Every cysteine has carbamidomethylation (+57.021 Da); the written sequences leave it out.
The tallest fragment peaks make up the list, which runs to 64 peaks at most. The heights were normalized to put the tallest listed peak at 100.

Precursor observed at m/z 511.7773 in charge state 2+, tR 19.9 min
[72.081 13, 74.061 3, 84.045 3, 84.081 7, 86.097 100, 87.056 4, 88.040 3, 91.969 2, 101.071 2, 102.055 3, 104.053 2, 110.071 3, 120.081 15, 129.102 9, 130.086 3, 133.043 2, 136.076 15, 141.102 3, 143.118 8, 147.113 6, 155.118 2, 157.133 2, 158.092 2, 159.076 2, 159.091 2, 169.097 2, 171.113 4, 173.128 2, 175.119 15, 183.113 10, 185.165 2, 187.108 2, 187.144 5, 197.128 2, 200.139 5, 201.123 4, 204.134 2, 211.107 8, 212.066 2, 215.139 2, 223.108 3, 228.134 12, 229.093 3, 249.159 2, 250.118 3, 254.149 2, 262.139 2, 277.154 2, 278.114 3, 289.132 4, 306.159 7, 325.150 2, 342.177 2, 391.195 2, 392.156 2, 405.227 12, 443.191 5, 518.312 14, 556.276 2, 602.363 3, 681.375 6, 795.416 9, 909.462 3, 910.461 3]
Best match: LNNYLVMR
Est. probability: 99%
Modifications: none
Calculated monoisotopic mass: 1021.5379 Da
Cleavages seen: 7 of 7
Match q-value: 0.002
What each peak is:
[72.081 13 <Imm-V>, 74.061 3 <?>, 84.045 3 <?>, 84.081 7 <?>, 86.097 100 <Imm-L/I>, 87.056 4 <Imm-N>, 88.040 3 <?>, 91.969 2 <?>, 101.071 2 <?>, 102.055 3 <?>, 104.053 2 <Imm-M>, 110.071 3 <?>, 120.081 15 <?>, 129.102 9 <?>, 130.086 3 <?>, 133.043 2 <?>, 136.076 15 <Imm-Y>, 141.102 3 <?>, 143.118 8 <?>, 147.113 6 <?>, 155.118 2 <?>, 157.133 2 <?>, 158.092 2 <y1-NH3>, 159.076 2 <?>, 159.091 2 <?>, 169.097 2 <?>, 171.113 4 <?>, 173.128 2 <?>, 175.119 15 <y1>, 183.113 10 <?>, 185.165 2 <?>, 187.108 2 <?>, 187.144 5 <?>, 197.128 2 <?>, 200.139 5 <a2>, 201.123 4 <?>, 204.134 2 <?>, 211.107 8 <b2-NH3>, 212.066 2 <?>, 215.139 2 <?>, 223.108 3 <?>, 228.134 12 <b2>, 229.093 3 <int(NN)>, 249.159 2 <int(YL-CO)>, 250.118 3 <int(NY-CO)>, 254.149 2 <?>, 262.139 2 <?>, 277.154 2 <int(YL)>, 278.114 3 <int(NY)>, 289.132 4 <y2-NH3>, 306.159 7 <y2>, 325.150 2 <b3-NH3>, 342.177 2 <b3>, 391.195 2 <int(NYL)>, 392.156 2 <int(NNY)>, 405.227 12 <y3>, 443.191 5 <?>, 518.312 14 <y4>, 556.276 2 <?>, 602.363 3 <?>, 681.375 6 <y5>, 795.416 9 <y6>, 909.462 3 <y7>, 910.461 3 <y7 13C>]

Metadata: Protease: trypsin. Acquired on Q Exactive with HCD.